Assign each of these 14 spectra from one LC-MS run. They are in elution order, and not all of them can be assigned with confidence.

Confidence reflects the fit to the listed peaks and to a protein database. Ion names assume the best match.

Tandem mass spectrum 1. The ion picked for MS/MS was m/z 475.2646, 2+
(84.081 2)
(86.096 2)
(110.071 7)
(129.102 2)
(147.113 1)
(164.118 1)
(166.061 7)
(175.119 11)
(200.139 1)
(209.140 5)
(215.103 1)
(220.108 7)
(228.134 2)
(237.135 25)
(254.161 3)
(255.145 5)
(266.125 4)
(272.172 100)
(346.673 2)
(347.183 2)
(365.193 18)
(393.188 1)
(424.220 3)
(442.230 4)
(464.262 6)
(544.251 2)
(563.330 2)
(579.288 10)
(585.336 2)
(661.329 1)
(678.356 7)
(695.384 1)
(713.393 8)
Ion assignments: [(175.119, "y1"), (272.172, "y2"), (585.336, "y5"), (713.393, "y6"), (237.135, "b2"), (365.193, "b3"), (464.262, "b4"), (563.330, "b5"), (678.356, "b6"), (254.161, "y2-H2O"), (255.145, "y2-NH3"), (695.384, "y6-H2O"), (347.183, "b3-H2O"), (661.329, "b6-NH3"), (209.140, "a2"), (200.139, "int QV-CO"), (215.103, "int VD"), (228.134, "int QV"), (266.125, "int HQ"), (442.230, "int QVVD"), (110.071, "imm H")]
Sequence: VHQVVDPR (99%)
Molecular formula: C41H68N14O12
Intensity explained: 84%
Backbone bonds with an ion: 6 of 7
Species: Pisum sativum
Neutral mass: 948.515 Da

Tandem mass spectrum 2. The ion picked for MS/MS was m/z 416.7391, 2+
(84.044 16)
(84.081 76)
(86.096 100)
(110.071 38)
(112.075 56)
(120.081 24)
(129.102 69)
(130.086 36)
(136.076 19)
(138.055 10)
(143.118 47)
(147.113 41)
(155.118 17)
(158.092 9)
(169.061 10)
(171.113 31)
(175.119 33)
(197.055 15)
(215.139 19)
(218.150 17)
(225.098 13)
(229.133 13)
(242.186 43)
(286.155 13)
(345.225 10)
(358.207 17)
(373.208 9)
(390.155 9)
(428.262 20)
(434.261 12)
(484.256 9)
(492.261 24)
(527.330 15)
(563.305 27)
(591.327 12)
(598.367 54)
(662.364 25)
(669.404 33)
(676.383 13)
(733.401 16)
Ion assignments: [(175.119, "y1"), (345.225, "y3"), (492.261, "y4"), (591.327, "y5"), (662.364, "y6"), (733.401, "y7"), (171.113, "b2"), (158.092, "y1-NH3"), (428.262, "y4-CH4SO"), (527.330, "y5-CH4SO"), (598.367, "y6-CH4SO"), (669.404, "y7-CH4SO"), (143.118, "a2")]
Sequence: VAAVM[Oxidation]VAR (99%)
Molecular formula: C35H65N11O10S
Intensity explained: 31%
Backbone bonds with an ion: 6 of 7
Species: Pisum sativum
Neutral mass: 831.464 Da

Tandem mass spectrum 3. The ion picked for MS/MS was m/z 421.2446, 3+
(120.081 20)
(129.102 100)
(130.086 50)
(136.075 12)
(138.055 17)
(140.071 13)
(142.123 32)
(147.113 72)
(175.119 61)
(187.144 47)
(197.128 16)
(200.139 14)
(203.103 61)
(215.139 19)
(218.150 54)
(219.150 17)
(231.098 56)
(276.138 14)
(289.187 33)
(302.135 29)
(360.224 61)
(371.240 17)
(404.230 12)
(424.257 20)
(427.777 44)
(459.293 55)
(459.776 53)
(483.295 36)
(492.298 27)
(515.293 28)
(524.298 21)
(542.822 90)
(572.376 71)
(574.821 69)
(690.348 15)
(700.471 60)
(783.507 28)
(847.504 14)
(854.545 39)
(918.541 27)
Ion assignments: [(147.113, "y1"), (218.150, "y2"), (289.187, "y3"), (360.224, "y4"), (459.293, "y5"), (572.376, "y6"), (700.471, "y7"), (847.504, "y8"), (424.257, "y8++"), (918.541, "y9"), (459.776, "y9++"), (524.298, "y10++"), (574.821, "y11++"), (215.139, "b2"), (690.348, "b6"), (129.102, "y1-H2O"), (130.086, "y1-NH3"), (200.139, "y2-H2O"), (783.507, "y8-CH4SO"), (854.545, "y9-CH4SO"), (427.777, "y9-CH4SO++"), (492.298, "y10-CH4SO++"), (515.293, "y10-H2O++"), (542.822, "y11-CH4SO++"), (197.128, "b2-H2O"), (187.144, "a2"), (203.103, "int TE-CO"), (231.098, "int TE"), (276.138, "int M[Oxidation]K"), (302.135, "int TEA")]
Sequence: ITEAM[Oxidation]KLVAAAK (99%)
Molecular formula: C55H100N14O17S
Intensity explained: 84%
Backbone bonds with an ion: 11 of 11
Neutral mass: 1260.712 Da

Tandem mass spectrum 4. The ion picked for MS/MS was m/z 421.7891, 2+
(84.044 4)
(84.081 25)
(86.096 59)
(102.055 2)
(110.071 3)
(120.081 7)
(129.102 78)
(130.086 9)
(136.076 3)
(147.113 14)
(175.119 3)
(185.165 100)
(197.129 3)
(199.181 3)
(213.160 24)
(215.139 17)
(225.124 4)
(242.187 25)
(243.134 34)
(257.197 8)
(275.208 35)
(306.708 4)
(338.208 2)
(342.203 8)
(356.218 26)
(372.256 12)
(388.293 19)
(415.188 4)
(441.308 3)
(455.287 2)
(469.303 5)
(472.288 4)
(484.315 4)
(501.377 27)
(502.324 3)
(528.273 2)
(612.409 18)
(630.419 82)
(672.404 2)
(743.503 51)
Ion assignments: [(147.113, "y1"), (275.208, "y2"), (388.293, "y3"), (501.377, "y4"), (630.419, "y5"), (743.503, "y6"), (372.256, "y6++"), (213.160, "b2"), (342.203, "b3"), (455.287, "b4"), (129.102, "y1-H2O"), (130.086, "y1-NH3"), (257.197, "y2-H2O"), (612.409, "y5-H2O"), (306.708, "y5-H2O++"), (185.165, "a2"), (215.139, "int LE-CO"), (225.124, "int LE-H2O"), (242.187, "int LK"), (243.134, "int LE"), (338.208, "int LEL-H2O"), (356.218, "int LEL"), (469.303, "int LELL"), (484.315, "int ELLK"), (84.044, "imm E-H2O"), (84.081, "imm K-NH3"), (86.096, "imm L/I"), (102.055, "imm E")]
Sequence: VLELLKK (98%)
Molecular formula: C40H75N9O10
Intensity explained: 94%
Backbone bonds with an ion: 6 of 6
Neutral mass: 841.564 Da

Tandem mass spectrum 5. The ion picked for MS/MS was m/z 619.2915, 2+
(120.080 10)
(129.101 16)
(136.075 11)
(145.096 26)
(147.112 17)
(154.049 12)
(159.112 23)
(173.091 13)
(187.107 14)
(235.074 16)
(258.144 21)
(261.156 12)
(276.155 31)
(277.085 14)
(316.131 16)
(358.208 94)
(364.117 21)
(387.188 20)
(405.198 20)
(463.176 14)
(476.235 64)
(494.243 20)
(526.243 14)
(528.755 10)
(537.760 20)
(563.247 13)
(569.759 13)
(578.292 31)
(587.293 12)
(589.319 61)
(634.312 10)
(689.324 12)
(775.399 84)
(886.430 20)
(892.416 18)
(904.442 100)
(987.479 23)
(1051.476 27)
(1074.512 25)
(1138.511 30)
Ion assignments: [(147.112, "y1"), (276.155, "y2"), (405.198, "y3"), (476.235, "y4"), (589.319, "y5"), (775.399, "y6"), (904.442, "y7"), (1051.476, "y8"), (526.243, "y8++"), (1138.511, "y9"), (569.759, "y9++"), (187.107, "b2"), (129.101, "y1-H2O"), (258.144, "y2-H2O"), (387.188, "y3-H2O"), (886.430, "y7-H2O"), (987.479, "y8-CH4SO"), (494.243, "y8-CH4SO++"), (1074.512, "y9-CH4SO"), (537.760, "y9-CH4SO++"), (316.131, "b3-H2O"), (159.112, "a2"), (587.293, "precursor-CH4SO++"), (235.074, "int SM[Oxidation]"), (277.085, "int M[Oxidation]E"), (364.117, "int SM[Oxidation]E")]
Sequence: VSM[Oxidation]EWLAEEK (99%)
Molecular formula: C54H84N12O19S
Intensity explained: 72%
Backbone bonds with an ion: 9 of 9
Species: Pisum sativum
Neutral mass: 1236.568 Da
Likely co-fragmented peptide: TAENFVNSTGEQGYPGGK, charge 3, m/z 619.29; its peaks: b2 173.091, y3 261.156, y4 358.208, b5 563.247, y6 578.292, y9 892.416

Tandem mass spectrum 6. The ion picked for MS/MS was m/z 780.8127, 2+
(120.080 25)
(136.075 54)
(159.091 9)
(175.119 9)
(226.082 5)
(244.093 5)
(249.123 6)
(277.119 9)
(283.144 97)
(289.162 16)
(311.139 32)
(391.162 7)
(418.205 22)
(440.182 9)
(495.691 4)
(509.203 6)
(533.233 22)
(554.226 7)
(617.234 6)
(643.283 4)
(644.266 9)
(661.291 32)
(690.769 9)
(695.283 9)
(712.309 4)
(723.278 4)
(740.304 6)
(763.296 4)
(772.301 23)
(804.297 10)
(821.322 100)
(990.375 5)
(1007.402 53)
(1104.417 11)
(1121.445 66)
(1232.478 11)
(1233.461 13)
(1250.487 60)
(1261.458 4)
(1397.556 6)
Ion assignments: [(175.119, "y1"), (289.162, "y2"), (418.205, "y3"), (533.233, "y4"), (661.291, "y5"), (821.322, "y6"), (1007.402, "y7"), (1121.445, "y8"), (1250.487, "y9"), (1397.556, "y10"), (311.139, "b2"), (440.182, "b3"), (554.226, "b4"), (740.304, "b5"), (643.283, "y5-H2O"), (644.266, "y5-NH3"), (804.297, "y6-NH3"), (990.375, "y7-NH3"), (495.691, "y7-NH3++"), (1104.417, "y8-NH3"), (1232.478, "y9-H2O"), (1233.461, "y9-NH3"), (617.234, "y9-NH3++"), (690.769, "y10-NH3++"), (723.278, "b5-NH3"), (283.144, "a2"), (712.309, "a5"), (772.301, "precursor-NH3++"), (226.082, "int EN-H2O"), (244.093, "int EN"), (249.123, "int FE-CO"), (277.119, "int FE"), (391.162, "int FEN"), (120.080, "imm F"), (136.075, "imm Y"), (159.091, "imm W")]
Sequence: YFENWC[Carbamidomethyl]QDENR (99%)
Molecular formula: C67H89N19O23S
Intensity explained: 97%
Backbone bonds with an ion: 10 of 10
Species: Pisum sativum
Neutral mass: 1559.611 Da

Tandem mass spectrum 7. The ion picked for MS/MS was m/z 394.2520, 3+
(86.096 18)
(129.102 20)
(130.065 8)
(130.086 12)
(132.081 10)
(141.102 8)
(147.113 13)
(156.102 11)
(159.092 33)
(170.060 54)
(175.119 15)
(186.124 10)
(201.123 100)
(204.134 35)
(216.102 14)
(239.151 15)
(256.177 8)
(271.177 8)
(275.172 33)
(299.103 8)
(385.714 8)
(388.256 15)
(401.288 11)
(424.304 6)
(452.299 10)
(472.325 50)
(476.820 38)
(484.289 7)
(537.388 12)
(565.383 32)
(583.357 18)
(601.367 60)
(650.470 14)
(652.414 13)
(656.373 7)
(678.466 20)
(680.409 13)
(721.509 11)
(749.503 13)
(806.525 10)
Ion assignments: [(147.113, "y1"), (204.134, "y2"), (275.172, "y3"), (388.256, "y4"), (476.820, "y9++"), (484.289, "b4"), (680.409, "b6"), (129.102, "y1-H2O"), (130.086, "y1-NH3"), (186.124, "y2-H2O"), (201.123, "a2"), (652.414, "a6"), (452.299, "int VRPV"), (86.096, "imm L/I")]
Sequence: DIVRPVIIAGK (99%)
Molecular formula: C54H97N15O14
Intensity explained: 42%
Backbone bonds with an ion: 7 of 10
Species: Pisum sativum
Neutral mass: 1179.734 Da

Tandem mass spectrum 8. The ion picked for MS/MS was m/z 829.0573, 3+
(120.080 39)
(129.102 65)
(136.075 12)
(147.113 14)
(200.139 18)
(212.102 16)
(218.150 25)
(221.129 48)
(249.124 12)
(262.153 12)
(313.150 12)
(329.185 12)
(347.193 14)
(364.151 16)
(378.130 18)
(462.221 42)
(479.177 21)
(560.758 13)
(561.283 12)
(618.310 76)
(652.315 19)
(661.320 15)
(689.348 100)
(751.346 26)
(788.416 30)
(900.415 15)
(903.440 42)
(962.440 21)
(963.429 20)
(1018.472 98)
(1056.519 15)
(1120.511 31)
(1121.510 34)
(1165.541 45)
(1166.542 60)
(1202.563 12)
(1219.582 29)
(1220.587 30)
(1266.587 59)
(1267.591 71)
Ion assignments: [(147.113, "y1"), (218.150, "y2"), (347.193, "y3"), (462.221, "y4"), (561.283, "y5"), (618.310, "y6"), (689.348, "y7"), (788.416, "y8"), (903.440, "y9"), (1018.472, "y10"), (1165.541, "y11"), (1266.587, "y12"), (200.139, "b2"), (751.346, "b6"), (962.440, "b8"), (1120.511, "b10"), (560.758, "b10++"), (1219.582, "b11"), (129.102, "y1-H2O"), (329.185, "y3-H2O"), (1056.519, "b10-CH4SO"), (1202.563, "b11-NH3"), (212.102, "int PN"), (221.129, "int TF-CO"), (249.124, "int TF"), (313.150, "int PNT"), (364.151, "int TFD"), (378.130, "int FDD"), (479.177, "int TFDD"), (120.080, "imm F"), (1121.510, "b10 M+1"), (1166.542, "y11 M+1"), (1220.587, "b11 M+1"), (1267.591, "y12 M+1")]
Sequence: AKFQM[Oxidation]EPNTGVTFDDVAGVDEAK (99%)
Molecular formula: C107H165N27O39S
Intensity explained: 93%
Backbone bonds with an ion: 16 of 22
Species: Pisum sativum
Neutral mass: 2484.150 Da

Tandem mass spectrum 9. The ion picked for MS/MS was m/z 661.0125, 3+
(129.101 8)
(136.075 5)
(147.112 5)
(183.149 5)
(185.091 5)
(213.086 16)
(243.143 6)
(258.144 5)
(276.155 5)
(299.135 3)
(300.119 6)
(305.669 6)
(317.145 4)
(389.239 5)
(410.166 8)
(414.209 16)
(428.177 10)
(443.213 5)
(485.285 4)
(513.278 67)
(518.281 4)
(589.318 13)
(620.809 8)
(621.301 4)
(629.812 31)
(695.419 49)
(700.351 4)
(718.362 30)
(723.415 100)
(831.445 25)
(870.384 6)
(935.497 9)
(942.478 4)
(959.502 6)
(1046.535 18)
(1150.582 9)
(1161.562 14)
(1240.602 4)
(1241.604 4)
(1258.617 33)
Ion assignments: [(147.112, "y1"), (276.155, "y2"), (389.239, "y3"), (518.281, "y4"), (589.318, "y5"), (718.362, "y6"), (831.445, "y7"), (959.502, "y8"), (1046.535, "y9"), (1161.562, "y10"), (1258.617, "y11"), (629.812, "y11++"), (414.209, "b3"), (513.278, "b4"), (305.669, "b5++"), (723.415, "b6"), (935.497, "b8"), (1150.582, "b10"), (129.101, "y1-H2O"), (258.144, "y2-H2O"), (700.351, "y6-H2O"), (942.478, "y8-NH3"), (1240.602, "y11-H2O"), (620.809, "y11-H2O++"), (621.301, "y11-NH3++"), (485.285, "a4"), (695.419, "a6"), (185.091, "int PD-CO"), (213.086, "int PD"), (300.119, "int PDS"), (428.177, "int PDSQ"), (443.213, "int IEAE"), (1241.604, "y11-H2O M+1")]
Sequence: RQEVPIPDSQIEAEIEK (99%)
Molecular formula: C85H141N23O31
Intensity explained: 93%
Backbone bonds with an ion: 14 of 16
Neutral mass: 1980.016 Da

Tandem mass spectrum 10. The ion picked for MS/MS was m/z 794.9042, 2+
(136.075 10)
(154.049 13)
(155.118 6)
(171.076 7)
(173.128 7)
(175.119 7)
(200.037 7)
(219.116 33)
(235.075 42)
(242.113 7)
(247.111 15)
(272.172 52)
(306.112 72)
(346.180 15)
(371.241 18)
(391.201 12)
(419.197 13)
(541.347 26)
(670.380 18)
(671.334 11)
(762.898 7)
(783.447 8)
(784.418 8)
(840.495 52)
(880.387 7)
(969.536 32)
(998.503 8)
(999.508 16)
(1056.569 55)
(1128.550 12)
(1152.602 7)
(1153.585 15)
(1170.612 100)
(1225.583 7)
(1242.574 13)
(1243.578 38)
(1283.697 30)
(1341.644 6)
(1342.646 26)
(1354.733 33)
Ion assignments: [(175.119, "y1"), (272.172, "y2"), (371.241, "y3"), (541.347, "y5"), (840.495, "y8"), (969.536, "y9"), (1056.569, "y10"), (1170.612, "y11"), (1283.697, "y12"), (1354.733, "y13"), (235.075, "b2"), (306.112, "b3"), (419.197, "b4"), (1152.602, "y11-H2O"), (1153.585, "y11-NH3"), (171.076, "b2-CH4SO"), (242.113, "b3-CH4SO"), (391.201, "a4")]
Sequence: SM[Oxidation]ALNSEGLEGLVPR (99%)
Molecular formula: C66H113N19O24S
Intensity explained: 67%
Backbone bonds with an ion: 10 of 14
Species: Pisum sativum
Neutral mass: 1587.794 Da

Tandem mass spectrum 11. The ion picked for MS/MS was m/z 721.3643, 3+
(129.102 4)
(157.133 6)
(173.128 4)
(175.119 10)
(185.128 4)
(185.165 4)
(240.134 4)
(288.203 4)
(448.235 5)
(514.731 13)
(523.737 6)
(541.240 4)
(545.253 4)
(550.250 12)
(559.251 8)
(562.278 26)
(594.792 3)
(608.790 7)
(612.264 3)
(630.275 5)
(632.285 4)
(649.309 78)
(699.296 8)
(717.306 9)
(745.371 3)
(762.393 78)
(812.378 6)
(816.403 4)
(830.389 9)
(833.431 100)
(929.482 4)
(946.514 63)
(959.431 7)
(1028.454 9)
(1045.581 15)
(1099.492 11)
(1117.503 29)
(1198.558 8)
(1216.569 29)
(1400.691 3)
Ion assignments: [(175.119, "y1"), (288.203, "y2"), (448.235, "y3"), (562.278, "y4"), (649.309, "y5"), (762.393, "y6"), (833.431, "y7"), (946.514, "y8"), (1045.581, "y9"), (630.275, "b6"), (717.306, "b7"), (830.389, "b8"), (959.431, "b9"), (523.737, "b10++"), (1117.503, "b11"), (559.251, "b11++"), (1216.569, "b12"), (608.790, "b12++"), (1400.691, "b14"), (545.253, "y4-NH3"), (632.285, "y5-NH3"), (745.371, "y6-NH3"), (816.403, "y7-NH3"), (929.482, "y8-NH3"), (240.134, "b2-H2O"), (612.264, "b6-H2O"), (699.296, "b7-H2O"), (812.378, "b8-H2O"), (1028.454, "b10-H2O"), (514.731, "b10-H2O++"), (1099.492, "b11-H2O"), (550.250, "b11-H2O++"), (1198.558, "b12-H2O"), (157.133, "int IA-CO"), (185.128, "int IA")]
Sequence: EKGEDASIESAVIAISNC[Carbamidomethyl]LR (99%)
Molecular formula: C89H152N26O34S
Intensity explained: 97%
Backbone bonds with an ion: 14 of 19
Species: Pisum sativum
Neutral mass: 2161.071 Da

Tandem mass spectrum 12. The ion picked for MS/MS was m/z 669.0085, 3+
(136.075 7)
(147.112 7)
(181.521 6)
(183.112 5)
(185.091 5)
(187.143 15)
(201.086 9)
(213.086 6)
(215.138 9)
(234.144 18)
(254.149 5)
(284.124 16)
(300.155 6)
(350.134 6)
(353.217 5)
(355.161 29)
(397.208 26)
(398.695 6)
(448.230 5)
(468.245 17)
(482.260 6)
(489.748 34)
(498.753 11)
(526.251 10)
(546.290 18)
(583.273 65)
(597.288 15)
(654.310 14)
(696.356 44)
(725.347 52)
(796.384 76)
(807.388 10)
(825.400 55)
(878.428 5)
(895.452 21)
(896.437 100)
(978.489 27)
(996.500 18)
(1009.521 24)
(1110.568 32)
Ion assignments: [(147.112, "y1"), (234.144, "y2"), (397.208, "y3"), (526.251, "y4"), (583.273, "y5"), (696.356, "y6"), (825.400, "y7"), (896.437, "y8"), (1009.521, "y9"), (1110.568, "y10"), (213.086, "b2"), (284.124, "b3"), (355.161, "b4"), (468.245, "b5"), (597.288, "b6"), (654.310, "b7"), (725.347, "b8"), (796.384, "b9"), (895.452, "b10"), (996.500, "b11"), (807.388, "y7-H2O"), (878.428, "y8-H2O"), (978.489, "b11-H2O"), (185.091, "a2"), (187.143, "int TL-CO"), (201.086, "int AE"), (215.138, "int TL"), (300.155, "int IEG"), (350.134, "int GEY"), (353.217, "int PAAI"), (482.260, "int PAAIE"), (136.075, "imm Y")]
Sequence: DPAAIEGAAVTLAELGEYSK (95%)
Molecular formula: C88H141N21O32
Intensity explained: 89%
Backbone bonds with an ion: 18 of 19
Species: Pisum sativum
Neutral mass: 2004.004 Da

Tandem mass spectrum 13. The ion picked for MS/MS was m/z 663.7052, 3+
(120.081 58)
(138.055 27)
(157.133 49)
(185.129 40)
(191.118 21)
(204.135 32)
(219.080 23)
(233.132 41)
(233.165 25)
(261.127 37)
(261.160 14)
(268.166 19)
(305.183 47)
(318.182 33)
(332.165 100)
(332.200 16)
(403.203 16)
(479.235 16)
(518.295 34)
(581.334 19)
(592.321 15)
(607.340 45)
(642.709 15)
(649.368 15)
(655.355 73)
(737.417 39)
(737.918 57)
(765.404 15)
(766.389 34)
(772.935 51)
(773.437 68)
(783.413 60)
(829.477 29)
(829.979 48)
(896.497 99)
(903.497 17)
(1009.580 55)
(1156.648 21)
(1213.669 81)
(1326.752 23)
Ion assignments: [(204.135, "y2"), (305.183, "y3"), (518.295, "y5"), (655.355, "y6"), (783.413, "y7"), (896.497, "y8"), (1009.580, "y9"), (1156.648, "y10"), (1213.669, "y11"), (607.340, "y11++"), (1326.752, "y12"), (737.417, "y13++"), (772.935, "y14++"), (829.477, "y15++"), (185.129, "b2"), (332.165, "b3"), (765.404, "y7-H2O"), (766.389, "y7-NH3"), (268.166, "b3-CH4SO"), (157.133, "a2"), (219.080, "int AM[Oxidation]"), (233.132, "int M[Oxidation]L-CO"), (233.165, "int FL-CO"), (261.127, "int M[Oxidation]L"), (261.160, "int FL"), (318.182, "int FLG"), (332.200, "int LAF"), (403.203, "int AM[Oxidation]LA"), (479.235, "int M[Oxidation]LAF"), (120.081, "imm F"), (737.918, "y13++ M+1"), (773.437, "y14++ M+1"), (829.979, "y15++ M+1")]
Sequence: LAM[Oxidation]LAFLGFIIQHNVTGK (99%)
Molecular formula: C93H149N23O23S
Intensity explained: 92%
Backbone bonds with an ion: 14 of 17
Neutral mass: 1988.094 Da

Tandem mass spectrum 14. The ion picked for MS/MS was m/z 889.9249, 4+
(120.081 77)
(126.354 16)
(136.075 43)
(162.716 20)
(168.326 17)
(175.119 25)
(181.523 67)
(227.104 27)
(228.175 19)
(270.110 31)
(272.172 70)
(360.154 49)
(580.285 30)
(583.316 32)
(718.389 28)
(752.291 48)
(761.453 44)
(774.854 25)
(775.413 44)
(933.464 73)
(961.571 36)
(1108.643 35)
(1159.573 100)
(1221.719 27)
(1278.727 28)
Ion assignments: [(175.119, "y1"), (272.172, "y2"), (718.389, "y6"), (775.413, "y7"), (1159.573, "y11"), (580.285, "y11++"), (227.104, "int PE"), (270.110, "int PGD"), (360.154, "int FDP"), (120.081, "imm F"), (136.075, "imm Y")]
Sequence: QSLSYLDGSLPGDYGFDPLGLSDPEGTGGFIEPR (60%)
Neutral mass: 3555.670 Da

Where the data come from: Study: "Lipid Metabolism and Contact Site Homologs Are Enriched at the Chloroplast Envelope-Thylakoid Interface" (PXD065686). The specimen is from Lathyrus oleraceus. Pea chloroplasts were lysed, and membranes were separated on discontinuous then continuous sucrose gradients. Fractions were TCA-precipitated, gel-loaded and digested in-gel with trypsin. Peptides were run by nano-LC-MS/MS on a CSH C18 column with an Orbitrap Eclipse and searched with Mascot. The peptides come from proteins digested with trypsin. Analysis was carried out on Orbitrap Eclipse.